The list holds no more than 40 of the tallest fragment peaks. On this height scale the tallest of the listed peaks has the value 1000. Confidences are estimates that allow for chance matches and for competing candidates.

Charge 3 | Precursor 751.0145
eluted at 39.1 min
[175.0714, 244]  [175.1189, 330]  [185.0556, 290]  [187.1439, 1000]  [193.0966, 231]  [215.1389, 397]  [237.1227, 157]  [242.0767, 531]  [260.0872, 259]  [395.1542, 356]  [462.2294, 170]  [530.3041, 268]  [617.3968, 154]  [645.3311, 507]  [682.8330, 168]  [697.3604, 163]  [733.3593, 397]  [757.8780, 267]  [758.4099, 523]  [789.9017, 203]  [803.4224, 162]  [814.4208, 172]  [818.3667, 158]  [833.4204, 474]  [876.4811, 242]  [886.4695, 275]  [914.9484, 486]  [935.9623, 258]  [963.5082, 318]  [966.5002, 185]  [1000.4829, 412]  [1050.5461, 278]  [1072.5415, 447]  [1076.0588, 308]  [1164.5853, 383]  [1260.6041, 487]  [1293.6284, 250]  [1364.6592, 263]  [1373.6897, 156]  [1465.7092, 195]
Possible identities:
#1 DSGYYSLTAENSSGSDTQKIK, 0.99
PTMs: none | Error: -3.2 ppm | Intensity explained: 52% | Bonds covered: 12 of 20 | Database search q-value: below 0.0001 | Protein match: Titin (Ttn, A2ASS6) | Position in protein: 20754-20774 | Protein's organism: Mus musculus | Measured neutral mass: 2250.022 Da | Order not fixed by the main ion series: D1-G3, G14-D16, T17-K21
Labelled peaks: 175.0714: a2 | 185.0556: b2-H2O | 187.1439: int LT-CO | 215.1389: int LT | 242.0767: b3-H2O | 260.0872: b3 | 617.3968: y5 | 682.8330: y13++ | 733.3593: y14++ | 789.9017: y15++ | 833.4204: y16++ | 876.4811: y8 | 914.9484: y17++ | 963.5082: y9 | 1050.5461: y10 | 1164.5853: y11 | 1293.6284: y12 | 1364.6592: y13 | 1465.7092: y14
Likely also present: KIAEQELLDASER [z=2] - 175.1189: y1 | 462.2294: y4 | 803.4224: y7 | 1260.6041: y11 | 1373.6897: y12

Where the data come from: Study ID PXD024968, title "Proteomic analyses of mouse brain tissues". The sample originates from Mus musculus. For digestion, trypsin was used. Run on Q Exactive HF, fragmented with HCD.